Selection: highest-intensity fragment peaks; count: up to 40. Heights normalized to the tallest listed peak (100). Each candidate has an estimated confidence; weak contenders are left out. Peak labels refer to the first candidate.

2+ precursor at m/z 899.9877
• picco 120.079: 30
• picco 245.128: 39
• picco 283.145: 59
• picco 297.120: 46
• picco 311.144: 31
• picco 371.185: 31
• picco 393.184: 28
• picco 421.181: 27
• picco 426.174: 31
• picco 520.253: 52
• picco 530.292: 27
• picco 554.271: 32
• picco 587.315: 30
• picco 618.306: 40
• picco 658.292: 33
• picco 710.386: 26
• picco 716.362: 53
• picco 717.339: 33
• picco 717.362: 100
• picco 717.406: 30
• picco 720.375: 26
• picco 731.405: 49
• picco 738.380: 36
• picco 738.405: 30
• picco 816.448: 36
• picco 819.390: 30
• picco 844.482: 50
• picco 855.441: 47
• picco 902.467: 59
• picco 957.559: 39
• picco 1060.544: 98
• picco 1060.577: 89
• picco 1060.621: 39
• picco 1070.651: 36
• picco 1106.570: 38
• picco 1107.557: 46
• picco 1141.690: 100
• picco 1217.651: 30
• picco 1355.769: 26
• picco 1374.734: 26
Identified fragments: 1141.690 (y11), 844.482 (y8), 731.405 (y7), 297.120 (b3-H2O), 618.306 (y6), 957.559 (y9), 1070.651 (y10), 1355.769 (y13)
Likeliest peptide: EGQEDVALILLDLGADK 90%
Modified residues: none | Calculated monoisotopic mass: 1797.9360 Da | Precursor error: +13.8 ppm | Matched intensity: 23% | Backbone bonds with an ion: 7 of 16 | Order taken from the database: E1-E4, D5-V6, D12-K17

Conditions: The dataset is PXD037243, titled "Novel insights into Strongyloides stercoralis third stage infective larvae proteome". Taxon: Strongyloides stercoralis. The sample: material: infective third-stage larvae (iL3); time: 3 days agar plate culture; extract: RapiGest SF in TEAB lysate, tryptic digest. Digestion was done with trypsin. Spectrometer: TripleTOF 5600.